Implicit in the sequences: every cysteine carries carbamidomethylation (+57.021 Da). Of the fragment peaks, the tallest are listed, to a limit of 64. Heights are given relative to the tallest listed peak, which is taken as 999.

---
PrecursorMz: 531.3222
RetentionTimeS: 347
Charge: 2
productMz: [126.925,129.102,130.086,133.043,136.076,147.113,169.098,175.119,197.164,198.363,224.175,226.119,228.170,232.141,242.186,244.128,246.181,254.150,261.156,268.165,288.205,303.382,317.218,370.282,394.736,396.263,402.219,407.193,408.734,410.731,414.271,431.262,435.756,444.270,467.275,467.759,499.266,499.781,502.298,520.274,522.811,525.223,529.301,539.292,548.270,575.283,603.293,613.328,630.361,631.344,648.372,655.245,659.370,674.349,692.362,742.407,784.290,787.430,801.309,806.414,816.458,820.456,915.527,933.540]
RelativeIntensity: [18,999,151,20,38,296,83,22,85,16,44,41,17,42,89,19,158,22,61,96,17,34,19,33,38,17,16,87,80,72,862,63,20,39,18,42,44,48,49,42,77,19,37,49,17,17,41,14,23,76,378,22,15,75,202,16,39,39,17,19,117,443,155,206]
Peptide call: KIKYDPAVK
Estimated confidence: confident, 99%
Could also be: none close
Elemental formula: C50H84N12O13; Precursor error: +1.7 ppm; Explained intensity: 82%; Cleavages seen: 8 of 8; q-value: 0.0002; Neutral mass: 1060.630 Da
Interpreted peaks:
- y1-H2O, 129.10
- y1-NH3, 130.09
- Y immonium, 136.08
- y1, 147.11
- int(PA), 169.10
- b2-H2O, 224.18
- y2-H2O, 228.17
- b2, 242.19
- y2, 246.18
- int(PAV), 268.17
- y3, 317.22
- b3, 370.28
- y4-H2O, 396.26
- y7-NH3++, 402.22
- int(KYD), 407.19
- b7++, 408.73
- y7++, 410.73
- y4, 414.27
- y8++, 467.28
- int(IKYD), 520.27
- p-NH3++, 522.81
- y5, 529.30
- b5-H2O, 630.36
- b5-NH3, 631.34
- b5, 648.37
- y6-H2O, 674.35
- y6, 692.36
- b7, 816.46
- y7, 820.46
- b8, 915.53
- y8, 933.54

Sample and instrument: Protease used: trypsin. The data were collected using HCD fragmentation.